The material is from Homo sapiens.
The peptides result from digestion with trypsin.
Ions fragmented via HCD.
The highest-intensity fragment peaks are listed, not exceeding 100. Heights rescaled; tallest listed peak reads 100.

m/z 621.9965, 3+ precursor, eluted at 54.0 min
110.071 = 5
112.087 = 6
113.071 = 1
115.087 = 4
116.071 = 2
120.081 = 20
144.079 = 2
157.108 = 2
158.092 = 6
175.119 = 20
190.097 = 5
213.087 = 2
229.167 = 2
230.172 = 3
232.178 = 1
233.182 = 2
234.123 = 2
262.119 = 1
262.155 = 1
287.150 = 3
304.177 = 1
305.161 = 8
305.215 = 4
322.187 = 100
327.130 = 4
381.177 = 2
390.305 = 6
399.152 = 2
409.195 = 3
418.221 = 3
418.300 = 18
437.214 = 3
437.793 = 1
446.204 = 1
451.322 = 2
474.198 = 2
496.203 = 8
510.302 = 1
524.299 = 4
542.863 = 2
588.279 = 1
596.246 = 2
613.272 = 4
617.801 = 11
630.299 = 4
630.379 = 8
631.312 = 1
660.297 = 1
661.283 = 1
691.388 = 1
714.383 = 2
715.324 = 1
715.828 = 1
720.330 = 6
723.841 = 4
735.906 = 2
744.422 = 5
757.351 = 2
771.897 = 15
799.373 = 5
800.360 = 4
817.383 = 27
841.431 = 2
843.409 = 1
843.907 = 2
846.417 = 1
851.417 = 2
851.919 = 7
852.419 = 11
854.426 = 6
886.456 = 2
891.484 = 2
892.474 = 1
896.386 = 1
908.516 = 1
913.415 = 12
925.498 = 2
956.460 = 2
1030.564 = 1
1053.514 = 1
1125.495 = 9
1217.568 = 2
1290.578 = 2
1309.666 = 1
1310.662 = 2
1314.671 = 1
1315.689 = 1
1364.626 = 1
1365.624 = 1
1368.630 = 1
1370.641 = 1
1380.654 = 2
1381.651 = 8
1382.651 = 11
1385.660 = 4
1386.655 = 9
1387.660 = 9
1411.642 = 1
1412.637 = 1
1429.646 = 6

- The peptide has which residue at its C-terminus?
  Arginine (R)

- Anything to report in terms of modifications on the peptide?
  Yes (a TMTpro tag on the N-terminus).

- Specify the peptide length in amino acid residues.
  Number of residues: 13.

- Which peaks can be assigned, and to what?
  {"175.12": "y1", "322.19": "y2", "437.21": "y3", "720.33": "y6", "817.38": "y7", "409.20": "y7^2+", "617.80": "y10^2+", "723.84": "y12^2+", "418.30": "b1", "630.38": "b3", "744.42": "b4", "891.48": "b5", "524.30": "b6^2+", "714.38": "b10^2+", "771.90": "b11^2+", "157.11": "y1-H2O", "158.09": "y1-NH3", "304.18": "y2-H2O", "305.16": "y2-NH3", "799.37": "y7-H2O", "800.36": "y7-NH3", "956.46": "y8-NH3", "1217.57": "y10-NH3", "1429.65": "y12-NH3", "715.32": "y12-NH3^2+", "1030.56": "b6-NH3", "390.31": "a1", "213.09": "int(PD)", "234.12": "int(NF-CO)", "262.12": "int(NF)", "327.13": "int(PDN)", "381.18": "int(PPGE)", "399.15": "int(PGED)", "418.22": "int(NFR)", "474.20": "int(PDNF)", "496.20": "int(PPGED)", "630.30": "int(PDNFR)", "112.09": "immonium R-NH3", "120.08": "immonium F", "305.22": "whole tag", "715.83": "y12-NH3^2+ iso1"}

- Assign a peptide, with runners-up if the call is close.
    [TMTpro]-LPDNFRPPGEDFR - 99%

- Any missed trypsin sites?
  No missed cleavages.